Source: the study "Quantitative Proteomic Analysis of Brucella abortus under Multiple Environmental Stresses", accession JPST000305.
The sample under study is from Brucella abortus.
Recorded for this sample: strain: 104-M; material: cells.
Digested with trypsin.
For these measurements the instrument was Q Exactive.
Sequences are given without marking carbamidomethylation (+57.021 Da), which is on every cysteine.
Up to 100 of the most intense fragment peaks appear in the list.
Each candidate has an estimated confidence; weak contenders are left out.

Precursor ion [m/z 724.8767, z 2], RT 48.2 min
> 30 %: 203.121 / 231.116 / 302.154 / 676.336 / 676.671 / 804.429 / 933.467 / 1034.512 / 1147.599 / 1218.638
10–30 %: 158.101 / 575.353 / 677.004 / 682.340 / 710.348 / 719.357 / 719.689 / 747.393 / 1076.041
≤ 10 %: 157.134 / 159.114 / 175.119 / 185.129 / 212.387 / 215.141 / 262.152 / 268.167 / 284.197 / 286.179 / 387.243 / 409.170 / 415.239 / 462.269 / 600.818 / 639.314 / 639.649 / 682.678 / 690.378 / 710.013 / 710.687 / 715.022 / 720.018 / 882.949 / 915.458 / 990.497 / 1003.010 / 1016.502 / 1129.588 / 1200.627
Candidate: MVALTEGGDLTVSR (prob. 0.99)
Elemental formula: C60H105N17O22S
Calculated monoisotopic mass: 1447.7341 Da
Mass error: +3.3 ppm
Bond coverage: 10 of 13
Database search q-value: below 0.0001
Observed mass: 1447.739 Da
Peak identities: y10+ 1034.51, y8+ 804.43, a2+ 203.12, b3+ 302.15, b2+ 231.12, y12+ 1218.64, y9+ 933.47, y11+ 1147.60, y5+ 575.35, int. AL-CO 157.13, y2+ 262.15, y4+ 462.27, int. AL 185.13, a4+ 387.24, y12-H2O+ 1200.63, y1+ 175.12, int. LT 215.14, y10-H2O+ 1016.50, y11-H2O+ 1129.59, int. VAL 284.20, y9-H2O+ 915.46, b4+ 415.24, y6+ 690.38, int. ALT-H2O 268.17, y12-H2O++ 600.82, int. ALT 286.18